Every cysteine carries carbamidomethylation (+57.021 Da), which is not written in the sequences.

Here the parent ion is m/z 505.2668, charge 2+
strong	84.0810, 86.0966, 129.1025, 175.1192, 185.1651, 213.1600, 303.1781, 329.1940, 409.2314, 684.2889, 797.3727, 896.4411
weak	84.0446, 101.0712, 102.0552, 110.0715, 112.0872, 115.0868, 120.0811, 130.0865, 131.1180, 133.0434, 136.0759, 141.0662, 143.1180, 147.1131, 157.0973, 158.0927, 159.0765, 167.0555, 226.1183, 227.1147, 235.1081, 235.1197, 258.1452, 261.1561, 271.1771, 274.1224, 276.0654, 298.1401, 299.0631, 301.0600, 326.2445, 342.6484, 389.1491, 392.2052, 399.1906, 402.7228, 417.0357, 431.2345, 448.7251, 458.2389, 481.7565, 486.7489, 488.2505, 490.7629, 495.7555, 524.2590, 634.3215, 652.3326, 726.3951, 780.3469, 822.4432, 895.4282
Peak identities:
| m/z | ion |
|---|---|
| 175.1192 | y1 |
| 409.2314 | y3 |
| 524.2590 | y4 |
| 684.2889 | y5 |
| 342.6484 | y5++ |
| 797.3727 | y6 |
| 399.1906 | y6++ |
| 896.4411 | y7 |
| 448.7251 | y7++ |
| 213.1600 | b2 |
| 326.2445 | b3 |
| 158.0927 | y1-NH3 |
| 392.2052 | y3-NH3 |
| 780.3469 | y6-NH3 |
| 185.1651 | a2 |
| 235.1197 | int PH |
| 274.1224 | int LC |
| 276.0654 | int CD |
| 389.1491 | int LCD |
| 86.0966 | imm(L/I) |
| 110.0715 | imm(H) |
| 112.0872 | imm(R-NH3) |
| 133.0434 | imm(C(cam)) |
Best candidate: IVLCDPHR (confidence 0.99)
PTMs: only the fixed ones; Molecular formula: C43H72N14O12S; Matched intensity: 67%

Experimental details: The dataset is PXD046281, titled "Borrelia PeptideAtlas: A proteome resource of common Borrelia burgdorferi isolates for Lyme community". The sample under study is from Borreliella burgdorferi. Experimental condition: run type: fraction series; strain: B31-5A4; extract: total proteome, high pH reversed-phase fractionation; fraction: fraction 1.